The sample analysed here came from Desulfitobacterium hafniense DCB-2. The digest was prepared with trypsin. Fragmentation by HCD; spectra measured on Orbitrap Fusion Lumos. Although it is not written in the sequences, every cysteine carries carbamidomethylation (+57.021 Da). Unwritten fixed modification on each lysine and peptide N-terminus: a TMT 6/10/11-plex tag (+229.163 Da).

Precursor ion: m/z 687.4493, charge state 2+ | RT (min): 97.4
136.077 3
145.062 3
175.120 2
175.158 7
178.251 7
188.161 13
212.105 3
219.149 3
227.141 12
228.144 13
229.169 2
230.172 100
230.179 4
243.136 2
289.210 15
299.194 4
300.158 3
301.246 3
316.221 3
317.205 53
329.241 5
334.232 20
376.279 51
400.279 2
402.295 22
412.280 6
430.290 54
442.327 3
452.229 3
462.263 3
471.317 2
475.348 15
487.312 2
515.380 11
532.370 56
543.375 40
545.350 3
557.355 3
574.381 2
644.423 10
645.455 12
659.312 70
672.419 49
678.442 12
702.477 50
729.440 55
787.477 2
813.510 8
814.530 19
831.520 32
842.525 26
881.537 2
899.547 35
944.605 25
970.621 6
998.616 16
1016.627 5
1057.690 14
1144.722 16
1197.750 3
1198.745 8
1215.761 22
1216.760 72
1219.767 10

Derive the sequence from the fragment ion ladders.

In neutral form, the 2+ precursor at m/z 687.4493 has a mass of 1372.884 Da.

y-ion ladder, read starting at the C-terminus, from H2O plus a proton (19.018):
y1 376.279: +357.261 = K(+229.16)
y2 475.348: +99.069 = V
y3 532.370: +57.022 = G
y4 645.455: +113.085 = L/I
y5 702.477: +57.022 = G
y6 831.520: +129.043 = E
y7 944.605: +113.085 = L/I
y8 1057.690: +113.085 = L/I
MH+ exceeds the last y ion by 316.20, corresponding to S with the terminal +229.16

b series | from N-terminus | start H+ (1.007):
b1 317.205: +316.198 = S with the terminal +229.16
b2 430.290: +113.085 = L/I
b3 543.375: +113.085 = L/I
b4 672.419: +129.044 = E
b5 729.440: +57.021 = G
b6 842.525: +113.085 = L/I
b7 899.547: +57.022 = G
b8 998.616: +99.069 = V
Subtract the last b ion from the whole peptide (MH+, less water): 357.26 = K(+229.16)

Match: SLLEGIGVK, calculated mass 1372.870 Da. The mass differences alone cannot distinguish L from I.

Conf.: very high, 99%
Fragment ions:
376.28 y1
475.35 y2
532.37 y3
645.46 y4
702.48 y5
831.52 y6
944.61 y7
1057.69 y8
317.21 b1
430.29 b2
543.38 b3
672.42 b4
729.44 b5
842.53 b6
899.55 b7
998.62 b8
813.51 y6-H2O
412.28 b2-H2O
881.54 b7-H2O
289.21 a1
402.30 a2
515.38 a3
644.42 a4
814.53 a6
970.62 a8
678.44 prec-H2O++
243.14 int LE
300.16 int LEG
230.17 intact tag